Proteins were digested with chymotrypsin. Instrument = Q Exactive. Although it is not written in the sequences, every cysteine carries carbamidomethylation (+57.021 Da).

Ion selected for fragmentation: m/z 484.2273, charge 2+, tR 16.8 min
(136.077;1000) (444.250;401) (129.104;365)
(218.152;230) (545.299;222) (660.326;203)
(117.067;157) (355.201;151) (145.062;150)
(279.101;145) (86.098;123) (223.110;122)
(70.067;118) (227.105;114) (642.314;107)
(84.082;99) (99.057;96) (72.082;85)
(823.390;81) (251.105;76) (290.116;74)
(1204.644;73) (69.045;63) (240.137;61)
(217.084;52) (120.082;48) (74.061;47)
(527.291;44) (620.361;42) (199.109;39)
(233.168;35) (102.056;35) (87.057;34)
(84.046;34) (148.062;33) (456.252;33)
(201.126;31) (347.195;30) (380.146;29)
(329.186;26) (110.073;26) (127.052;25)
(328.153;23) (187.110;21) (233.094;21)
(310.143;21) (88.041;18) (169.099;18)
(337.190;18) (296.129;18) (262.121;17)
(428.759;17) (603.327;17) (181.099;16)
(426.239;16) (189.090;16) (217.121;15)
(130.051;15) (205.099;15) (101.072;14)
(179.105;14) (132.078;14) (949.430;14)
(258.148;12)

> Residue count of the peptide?
9 residues long.

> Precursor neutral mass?
Computed: 966.440 Da. Method: (m/z − 1.00728) × 2.

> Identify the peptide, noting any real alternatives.
GSYDTPEKA [confident]

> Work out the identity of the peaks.
imm P (70.067), imm T (74.061), imm E-18 (84.046), imm K-17 (84.082), imm D (88.041), imm E (102.056), a2 (117.067), b2-18 (127.052), imm Y (136.077), b2 (145.062), internal TP-18 (181.099), internal DT-28 (189.090), internal TP (199.109), y2-17 (201.126), internal DT (217.084), y2 (218.152), internal SY-28 (223.110), internal PE (227.105), internal SY-18 (233.094), internal EK-18 (240.137), internal SY (251.105), internal EK (258.148), internal YD (279.101), b3-18 (290.116), internal TPE-18 (310.143), internal TPE (328.153), y3-18 (329.186), internal PEK-18 (337.190), y3 (347.195), internal PEK (355.201), y4-18 (426.239), y4 (444.250), internal TPEK (456.252), y5-18 (527.291), y5 (545.299), y6-18 (642.314), y6 (660.326), y7 (823.390)

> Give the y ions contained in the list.
y2, y3, y4, y5, y6 and y7.

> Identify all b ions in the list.
b2.